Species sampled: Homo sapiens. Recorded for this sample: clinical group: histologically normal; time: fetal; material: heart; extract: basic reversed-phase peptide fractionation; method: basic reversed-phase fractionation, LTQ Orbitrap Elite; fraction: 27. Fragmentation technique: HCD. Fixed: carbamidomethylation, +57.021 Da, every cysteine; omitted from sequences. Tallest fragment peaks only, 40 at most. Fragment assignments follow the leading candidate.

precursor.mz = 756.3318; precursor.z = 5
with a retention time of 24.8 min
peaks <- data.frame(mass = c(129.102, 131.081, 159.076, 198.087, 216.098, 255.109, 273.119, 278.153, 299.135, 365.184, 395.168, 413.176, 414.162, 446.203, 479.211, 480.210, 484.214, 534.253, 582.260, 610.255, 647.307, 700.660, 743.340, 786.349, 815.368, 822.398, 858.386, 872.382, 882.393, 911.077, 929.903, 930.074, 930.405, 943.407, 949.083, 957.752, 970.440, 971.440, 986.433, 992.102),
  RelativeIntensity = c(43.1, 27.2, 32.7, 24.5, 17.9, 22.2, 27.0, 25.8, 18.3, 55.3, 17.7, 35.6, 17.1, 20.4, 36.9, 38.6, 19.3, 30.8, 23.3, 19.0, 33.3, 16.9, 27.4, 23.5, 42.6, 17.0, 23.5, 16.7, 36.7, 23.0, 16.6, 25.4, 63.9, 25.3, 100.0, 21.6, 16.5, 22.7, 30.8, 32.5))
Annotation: 131.081 = a(2) | 159.076 = b(2) | 198.087 = b(3)-H2O | 216.098 = b(3) | 255.109 = b(4)-H2O | 273.119 = b(4) | 413.176 = b(6)-H2O | 484.214 = b(7)-H2O | 647.307 = y(6) | 700.660 = y(19)^3+ | 743.340 = y(21)^3+ | 786.349 = y(22)^3+ | 815.368 = y(23)^3+ | 858.386 = y(24)^3+ | 872.382 = y(16)^2+ | 911.077 = y(26)^3+ | 929.903 = y(17)^2+ | 930.074 = y(27)^3+ | 930.405 = y(27)^3+ iso1 | 949.083 = y(28)^3+ | 970.440 = y(9) | 986.433 = y(18)^2+ | 992.102 = y(29)^3+
Candidate: GTGGGTASGGTEGGSAESEGAKIDASKNEEDEGHSNSSPR
Chance of being right: 0.90
Mods: none
Formula: C146H233N49O69
Monoisotopic mass: 3776.6230 Da
Mass error: -0.1 ppm
Intensity explained: 60%
Protein match: Heterogeneous nuclear ribonucleoprotein D0 (HNRNPD, Q14103)
Residues: 46-85
Species: Homo sapiens
Measured neutral mass: 3776.623 Da
Order taken from the database: G1-T2, G5-T11, S15-A16, G20-A21, A25-D31, E32-H34, S35-R40